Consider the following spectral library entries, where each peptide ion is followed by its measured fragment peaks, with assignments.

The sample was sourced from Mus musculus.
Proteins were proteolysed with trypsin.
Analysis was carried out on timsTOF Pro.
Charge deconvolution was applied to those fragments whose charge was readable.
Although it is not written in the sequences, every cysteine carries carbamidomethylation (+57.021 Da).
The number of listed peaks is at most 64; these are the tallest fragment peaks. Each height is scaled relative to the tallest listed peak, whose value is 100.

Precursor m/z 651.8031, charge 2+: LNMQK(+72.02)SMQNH
1302.59 100 precursor
1285.57 7
1284.66 11
1268.64 2
1256.66 2
1189.52 4 y9
1187.63 2
1130.61 2
1076.46 2
1075.47 10 y8
1061.56 2
1060.51 1
944.43 7 y7
928.47 1
927.40 5 y7-NH3
919.50 3
917.48 8
916.47 6
905.42 1 b7
860.46 2
859.43 1
816.37 8 y6
742.41 2
725.38 2
687.35 5 b5
673.36 5
642.80 2 precursor-H2O++
635.28 1
626.31 1
626.26 1
616.25 14 y5
611.32 1
585.31 1
574.27 1 b9++
561.26 4
560.27 3
529.23 1 y4
520.22 1
512.22 2
487.24 2 b4
464.20 1 y7-NH3++
394.18 1
386.20 4
380.17 1 y3-H2O
228.14 2 b2
Reliability: 0.90

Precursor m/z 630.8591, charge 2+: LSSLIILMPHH
1261.71 43
1108.65 4
1106.64 7
1098.59 7
1088.62 6
1071.52 6
1060.60 11 y9
1048.60 37
985.52 3
973.58 9
968.58 8 b9
935.56 5
902.50 8
871.53 6 b8
860.48 54 y7
853.51 10 b8-H2O
848.55 5
848.48 22
806.44 3
764.43 9
747.44 4
747.40 100 y6
743.21 2
740.47 14
735.40 8
724.48 11
691.34 9
682.42 8
675.34 12
634.31 25 y5
628.41 8
623.84 23
622.86 10
609.85 11
564.86 13
535.30 16
530.81 6 y9++
521.22 43 y4
514.32 8 b5
510.81 11
494.26 11
482.31 14
476.77 11
476.31 8
469.32 8
452.61 2
427.29 7
409.28 8
401.24 30 b4
391.18 6
390.39 3
373.24 9 a4
365.22 10
342.20 8
340.21 12
316.15 8
314.21 18 SLI internal
303.12 8
271.32 4
270.15 15 b3-H2O
269.12 8
238.16 11
236.24 4
201.12 11 b2
Reliability: 0.99

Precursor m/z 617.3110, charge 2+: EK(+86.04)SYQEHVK
1233.61 100 precursor
1215.60 45
1198.59 3
1104.57 2 y8
1087.51 1 b8
890.44 15 y7
803.40 3 y6
640.34 3 y5
413.20 1 b3-H2O
344.18 1 b2
Reliability: 0.90